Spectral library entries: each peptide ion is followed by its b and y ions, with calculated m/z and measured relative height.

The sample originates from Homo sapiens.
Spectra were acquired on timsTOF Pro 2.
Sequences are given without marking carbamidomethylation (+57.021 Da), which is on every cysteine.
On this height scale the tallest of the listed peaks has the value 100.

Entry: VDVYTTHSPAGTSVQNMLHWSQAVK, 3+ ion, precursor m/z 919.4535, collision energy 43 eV
m/z=246.181 h=66 assignment=y2
m/z=314.171 h=57 assignment=b3
m/z=428.227 h=54 assignment=y7(2+)
m/z=445.277 h=46 assignment=y4
m/z=452.214 h=67 assignment=b8(2+)
m/z=532.309 h=43 assignment=y5
m/z=607.311 h=100 assignment=y10(2+)
m/z=658.810 h=47 assignment=b13(2+)
m/z=671.340 h=63 assignment=y11(2+)
m/z=718.388 h=51 assignment=y6
m/z=816.389 h=45 assignment=b7
m/z=843.425 h=43 assignment=y15(2+)
m/z=855.447 h=46 assignment=y7
m/z=903.421 h=39 assignment=b8
m/z=927.470 h=50 assignment=y17(2+)
m/z=968.531 h=94 assignment=y8
m/z=970.986 h=41 assignment=y18(2+)
m/z=1039.516 h=52 assignment=y19(2+)
m/z=1099.572 h=8 assignment=y9
m/z=1113.026 h=80 assignment=b20(2+)
m/z=1140.563 h=72 assignment=y21(2+)
m/z=1156.542 h=46 assignment=b21(2+)
m/z=1220.571 h=71 assignment=b22(2+)
m/z=1256.090 h=34 assignment=b23(2+)
m/z=1316.612 h=89 assignment=b13
m/z=1341.673 h=15 assignment=y11

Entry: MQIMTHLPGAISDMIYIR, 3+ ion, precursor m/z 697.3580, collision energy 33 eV
m/z=260.106 h=79 assignment=b2
m/z=371.672 h=73 assignment=b6(2+)
m/z=373.190 h=28 assignment=b3
m/z=428.214 h=51 assignment=b7(2+)
m/z=449.229 h=6 assignment=y7(2+)
m/z=451.266 h=66 assignment=y3
m/z=505.252 h=46 assignment=b9(2+)
m/z=505.771 h=66 assignment=y8(2+)
m/z=540.770 h=59 assignment=b10(2+)
m/z=564.350 h=59 assignment=y4
m/z=597.312 h=56 assignment=b11(2+)
m/z=605.279 h=34 assignment=b5
m/z=618.326 h=83 assignment=y11(2+)
m/z=640.828 h=40 assignment=b12(2+)
m/z=695.391 h=100 assignment=y5
m/z=742.337 h=36 assignment=b6
m/z=793.922 h=64 assignment=y14(2+)
m/z=810.418 h=66 assignment=y6
m/z=855.422 h=64 assignment=b7
m/z=859.442 h=31 assignment=y15(2+)
m/z=897.450 h=68 assignment=y7
m/z=915.984 h=98 assignment=y16(2+)
m/z=952.474 h=58 assignment=b8
m/z=980.013 h=64 assignment=y17(2+)
m/z=1010.534 h=34 assignment=y8
m/z=1080.533 h=31 assignment=b10
m/z=1081.571 h=28 assignment=y9
m/z=1138.593 h=25 assignment=y10
m/z=1193.617 h=31 assignment=b11
m/z=1235.645 h=39 assignment=y11
m/z=1395.676 h=31 assignment=b13

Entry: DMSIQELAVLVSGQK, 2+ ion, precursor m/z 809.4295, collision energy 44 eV
m/z=247.075 h=26 assignment=b2
m/z=332.193 h=18 assignment=y3
m/z=334.107 h=22 assignment=b3
m/z=419.225 h=26 assignment=y4
m/z=447.191 h=19 assignment=b4
m/z=518.293 h=13 assignment=y5
m/z=575.249 h=14 assignment=b5
m/z=631.377 h=69 assignment=y6
m/z=704.292 h=24 assignment=b6
m/z=730.446 h=77 assignment=y7
m/z=801.483 h=72 assignment=y8
m/z=817.376 h=18 assignment=b7
m/z=888.413 h=22 assignment=b8
m/z=914.567 h=100 assignment=y9
m/z=987.482 h=14 assignment=b9
m/z=1043.609 h=45 assignment=y10
m/z=1100.566 h=10 assignment=b10
m/z=1171.668 h=35 assignment=y11
m/z=1284.752 h=17 assignment=y12
m/z=1371.784 h=20 assignment=y13

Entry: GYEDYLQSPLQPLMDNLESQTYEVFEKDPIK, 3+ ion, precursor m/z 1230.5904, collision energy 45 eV
m/z=465.162 h=44 assignment=b4
m/z=628.225 h=18 assignment=b5
m/z=634.332 h=52 assignment=y10(2+)
m/z=684.856 h=50 assignment=y11(2+)
m/z=741.309 h=44 assignment=b6
m/z=792.401 h=100 assignment=y13(2+)
m/z=869.368 h=61 assignment=b7
m/z=913.465 h=27 assignment=y15(2+)
m/z=956.400 h=81 assignment=b8
m/z=970.486 h=73 assignment=y16(2+)
m/z=975.551 h=28 assignment=y8
m/z=1093.520 h=41 assignment=y18(2+)
m/z=1166.536 h=43 assignment=b10
m/z=1198.588 h=50 assignment=y20(2+)
m/z=1267.657 h=22 assignment=y10
m/z=1294.595 h=41 assignment=b11
m/z=1367.686 h=46 assignment=y23(2+)
m/z=1368.705 h=87 assignment=y11
m/z=1411.202 h=18 assignment=y24(2+)
m/z=1475.231 h=39 assignment=y25(2+)
m/z=1504.732 h=38 assignment=b13
m/z=1531.773 h=54 assignment=y26(2+)

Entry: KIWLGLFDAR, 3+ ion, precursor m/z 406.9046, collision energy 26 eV
m/z=246.156 h=100 assignment=y2
m/z=361.183 h=84 assignment=y3
m/z=428.266 h=82 assignment=b3
m/z=508.251 h=76 assignment=y4
m/z=598.371 h=83 assignment=b5
m/z=621.336 h=74 assignment=y5
m/z=678.357 h=47 assignment=y6
m/z=711.455 h=68 assignment=b6
m/z=791.441 h=39 assignment=y7

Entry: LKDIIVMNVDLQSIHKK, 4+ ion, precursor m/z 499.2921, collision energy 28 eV
m/z=357.213 h=47 assignment=b3
m/z=412.267 h=46 assignment=y3
m/z=470.297 h=73 assignment=b4
m/z=484.780 h=100 assignment=y8(2+)
m/z=525.351 h=89 assignment=y4
m/z=583.381 h=35 assignment=b5
m/z=591.336 h=42 assignment=y10(2+)
m/z=682.450 h=45 assignment=b6
m/z=853.525 h=44 assignment=y7
m/z=968.552 h=43 assignment=y8
m/z=1181.664 h=29 assignment=y10

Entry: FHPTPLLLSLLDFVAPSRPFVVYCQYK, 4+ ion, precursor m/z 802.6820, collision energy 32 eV
m/z=285.135 h=43 assignment=b2
m/z=403.732 h=45 assignment=b7(2+)
m/z=460.274 h=63 assignment=b8(2+)
m/z=503.790 h=42 assignment=b9(2+)
m/z=616.874 h=35 assignment=b11(2+)
m/z=674.387 h=72 assignment=b12(2+)
m/z=693.372 h=31 assignment=b6
m/z=747.921 h=35 assignment=b13(2+)
m/z=761.329 h=4 assignment=y5
m/z=772.390 h=100 assignment=y12(2+)
m/z=797.456 h=36 assignment=b14(2+)
m/z=806.456 h=41 assignment=b7
m/z=807.909 h=57 assignment=y13(2+)
m/z=832.974 h=50 assignment=b15(2+)
m/z=857.443 h=88 assignment=y14(2+)
m/z=860.397 h=23 assignment=y6
m/z=919.540 h=18 assignment=b8
m/z=930.977 h=31 assignment=y15(2+)
m/z=988.490 h=51 assignment=y16(2+)
m/z=1006.572 h=4 assignment=b9
m/z=1045.032 h=38 assignment=y17(2+)
m/z=1106.534 h=23 assignment=y8
m/z=1119.656 h=20 assignment=b10
m/z=1145.090 h=32 assignment=y19(2+)
m/z=1305.728 h=5 assignment=b23(2+)
m/z=1347.767 h=18 assignment=b12

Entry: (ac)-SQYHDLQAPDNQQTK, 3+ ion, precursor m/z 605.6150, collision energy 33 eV
m/z=248.160 h=89 assignment=y2
m/z=515.252 h=24 assignment=y9(2+)
m/z=558.231 h=78 assignment=b4
m/z=571.794 h=100 assignment=y10(2+)
m/z=673.258 h=53 assignment=b5
m/z=720.313 h=73 assignment=b12(2+)
m/z=784.342 h=60 assignment=b13(2+)
m/z=786.342 h=73 assignment=b6
m/z=834.866 h=17 assignment=b14(2+)
m/z=901.437 h=40 assignment=y8

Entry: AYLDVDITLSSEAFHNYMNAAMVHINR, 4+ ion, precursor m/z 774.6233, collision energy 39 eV
m/z=235.108 h=55 assignment=b2
m/z=348.192 h=72 assignment=b3
m/z=402.246 h=48 assignment=y3
m/z=420.729 h=64 assignment=y7(2+)
m/z=463.219 h=48 assignment=b4
m/z=513.269 h=54 assignment=y9(2+)
m/z=539.305 h=100 assignment=y4
m/z=562.287 h=34 assignment=b5
m/z=638.373 h=80 assignment=y5
m/z=677.314 h=21 assignment=b6
m/z=769.414 h=14 assignment=y6
m/z=785.872 h=77 assignment=y13(2+)
m/z=790.398 h=54 assignment=b7
m/z=840.451 h=51 assignment=y7
m/z=894.925 h=49 assignment=y15(2+)
m/z=911.488 h=49 assignment=y8
m/z=959.446 h=41 assignment=y16(2+)
m/z=1002.962 h=67 assignment=y17(2+)
m/z=1025.531 h=79 assignment=y9
m/z=1046.478 h=64 assignment=y18(2+)
m/z=1103.020 h=85 assignment=y19(2+)
m/z=1153.544 h=63 assignment=y20(2+)
m/z=1156.571 h=36 assignment=y10
m/z=1267.599 h=67 assignment=y22(2+)
m/z=1319.635 h=13 assignment=y11
m/z=1374.647 h=29 assignment=y24(2+)
m/z=1433.678 h=30 assignment=y12

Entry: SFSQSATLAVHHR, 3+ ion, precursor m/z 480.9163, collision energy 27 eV
m/z=312.178 h=70 assignment=y2
m/z=449.237 h=97 assignment=y3
m/z=548.305 h=68 assignment=y4
m/z=603.821 h=93 assignment=y11(2+)
m/z=619.342 h=62 assignment=y5
m/z=732.426 h=100 assignment=y6
m/z=833.474 h=93 assignment=y7
m/z=991.543 h=29 assignment=y9

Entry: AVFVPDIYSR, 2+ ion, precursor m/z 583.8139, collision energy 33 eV
m/z=318.181 h=55 assignment=b3
m/z=538.298 h=59 assignment=y4
m/z=653.325 h=31 assignment=y5
m/z=750.378 h=100 assignment=y6
m/z=849.446 h=50 assignment=y7
m/z=905.477 h=42 assignment=b8
m/z=996.515 h=29 assignment=y8

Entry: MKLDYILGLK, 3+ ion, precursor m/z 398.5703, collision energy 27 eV
m/z=244.631 h=50 assignment=b4(2+)
m/z=260.143 h=29 assignment=b2
m/z=317.218 h=33 assignment=y3
m/z=373.227 h=49 assignment=b3
m/z=430.302 h=100 assignment=y4
m/z=488.254 h=79 assignment=b4
m/z=524.299 h=39 assignment=b9(2+)
m/z=531.832 h=59 assignment=y9(2+)
m/z=543.386 h=54 assignment=y5
m/z=651.317 h=46 assignment=b5
m/z=706.450 h=36 assignment=y6
m/z=764.401 h=31 assignment=b6
m/z=821.477 h=24 assignment=y7
m/z=934.561 h=20 assignment=y8